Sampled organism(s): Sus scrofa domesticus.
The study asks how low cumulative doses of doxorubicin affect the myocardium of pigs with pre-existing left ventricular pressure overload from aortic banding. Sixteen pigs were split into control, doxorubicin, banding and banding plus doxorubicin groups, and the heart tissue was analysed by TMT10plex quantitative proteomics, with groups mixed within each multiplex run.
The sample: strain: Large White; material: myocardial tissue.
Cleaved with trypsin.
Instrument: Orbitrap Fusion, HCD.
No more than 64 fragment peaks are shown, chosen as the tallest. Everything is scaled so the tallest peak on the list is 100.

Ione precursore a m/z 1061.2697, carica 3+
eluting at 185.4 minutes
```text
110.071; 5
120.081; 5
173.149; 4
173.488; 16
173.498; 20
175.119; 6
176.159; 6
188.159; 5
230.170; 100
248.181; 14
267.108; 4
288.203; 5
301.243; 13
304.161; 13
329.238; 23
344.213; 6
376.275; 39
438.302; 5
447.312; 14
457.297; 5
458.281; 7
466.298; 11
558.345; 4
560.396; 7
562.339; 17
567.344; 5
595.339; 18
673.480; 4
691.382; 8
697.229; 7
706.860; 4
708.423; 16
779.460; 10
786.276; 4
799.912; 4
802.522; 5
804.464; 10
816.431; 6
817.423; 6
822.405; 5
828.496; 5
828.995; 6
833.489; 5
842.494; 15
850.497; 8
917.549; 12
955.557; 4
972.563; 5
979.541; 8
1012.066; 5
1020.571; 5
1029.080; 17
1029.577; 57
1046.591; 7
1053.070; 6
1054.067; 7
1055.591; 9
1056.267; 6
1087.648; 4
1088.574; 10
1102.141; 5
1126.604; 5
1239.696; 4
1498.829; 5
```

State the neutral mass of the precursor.
3180.787 Da [(m/z − 1.00728) × 3].

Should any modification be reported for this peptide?
Yes. Present: a TMT 6/10/11-plex tag on the N-terminus, a TMT 6/10/11-plex tag on K11 and a TMT 6/10/11-plex tag on K22.

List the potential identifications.
(tmt)-VHELAAEFISK(tmt)PQNLEILEGEK(tmt) (confidence 0.99)

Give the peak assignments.
110.071 is imm H, 120.081 is imm F, 230.170 is intact tag, 267.108 is internal HE, 301.243 is a1, 329.238 is b1, 376.275 is y1, 438.302 is a2, 466.298 is b2, 562.339 is y3, 567.344 is a3, 595.339 is b3, 691.382 is y4, 708.423 is b4, 779.460 is b5, 804.464 is y5, 833.489 is b11-H2O++, 842.494 is b11++, 850.497 is b6, 917.549 is y6, 979.541 is b7, 1012.066 is b14++, 1046.591 is y7, 1055.591 is precursor-NH3+++, 1102.141 is y15++, 1126.604 is b8, 1239.696 is b9, 1498.829 is y11
Probably co-isolated: (tmt)-NLTEEM(ox)AGLDEIIAK(tmt), charge 2, m/z 1061.08; its peaks: 447.312 is y2, 457.297 is b2, 558.345 is b3, 560.396 is y3, 673.480 is y4, 802.522 is y5, 816.431 is b5, 1087.648 is y8